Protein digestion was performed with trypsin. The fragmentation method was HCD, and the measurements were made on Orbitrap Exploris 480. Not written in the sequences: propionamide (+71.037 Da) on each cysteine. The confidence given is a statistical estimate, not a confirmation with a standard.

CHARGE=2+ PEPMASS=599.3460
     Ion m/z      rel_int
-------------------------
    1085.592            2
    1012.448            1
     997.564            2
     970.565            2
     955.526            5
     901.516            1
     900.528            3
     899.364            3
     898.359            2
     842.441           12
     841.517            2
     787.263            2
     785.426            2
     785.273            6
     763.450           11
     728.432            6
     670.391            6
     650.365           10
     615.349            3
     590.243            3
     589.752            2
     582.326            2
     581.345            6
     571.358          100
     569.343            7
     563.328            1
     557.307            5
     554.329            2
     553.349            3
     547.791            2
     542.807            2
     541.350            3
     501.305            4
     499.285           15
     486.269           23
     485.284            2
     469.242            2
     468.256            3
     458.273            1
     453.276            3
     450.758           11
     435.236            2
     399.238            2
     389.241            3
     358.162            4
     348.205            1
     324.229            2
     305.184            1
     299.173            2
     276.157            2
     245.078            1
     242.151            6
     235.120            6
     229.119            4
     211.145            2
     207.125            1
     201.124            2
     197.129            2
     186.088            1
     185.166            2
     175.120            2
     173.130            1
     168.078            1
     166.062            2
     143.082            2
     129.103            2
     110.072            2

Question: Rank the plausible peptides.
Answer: {"LSPHISFQIR": "99%"}

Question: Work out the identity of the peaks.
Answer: 499.29 -> y8++, 763.45 -> y6+, 450.76 -> y7++, 650.37 -> y5+, 997.56 -> y8+, 201.12 -> b2+, 175.12 -> y1+, 399.24 -> y3-NH3+, 110.07 -> imm(H), 435.24 -> b4+, 563.33 -> y4+, 173.13 -> a2+

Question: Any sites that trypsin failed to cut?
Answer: Missed cleavages: none.

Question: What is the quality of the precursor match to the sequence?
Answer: The expected m/z is 599.3406, making the error +9.1 ppm.

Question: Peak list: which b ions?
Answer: b2 and b4.